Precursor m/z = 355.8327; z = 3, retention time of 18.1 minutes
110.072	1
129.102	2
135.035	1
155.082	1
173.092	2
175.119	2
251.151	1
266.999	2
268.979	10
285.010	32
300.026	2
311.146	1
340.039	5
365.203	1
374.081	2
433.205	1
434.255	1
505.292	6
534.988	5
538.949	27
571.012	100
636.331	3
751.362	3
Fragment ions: {"173.09": "a2", "175.12": "y1", "433.21": "y7++", "434.26": "y3", "505.29": "y4", "636.33": "y5", "751.36": "y6"}
Assignment: AENDMAMKR
Posterior probability: 90%
Modifications: none
Calculated mass: 1064.4743 Da
Precursor mass error: +1.8 ppm
Intensity explained: 8%
Bonds covered: 6 of 8
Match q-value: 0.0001
Source protein: Calmodulin-regulated spectrin-associated protein 2 (CAMSAP2, Q08AD1)
Order not shown by the fragments: A1-E2, M7-K8

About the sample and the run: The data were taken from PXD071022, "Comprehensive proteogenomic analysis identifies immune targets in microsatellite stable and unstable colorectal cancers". Sample from Homo sapiens. Sample details: material: primary tumor tissue (sigmoid colon); clinical group: colon adenocarcinoma; extract: HLA class I peptides (W6/32 immunoprecipitation). Digestion enzyme: none used. What were the spectra measured on? Orbitrap Ascend.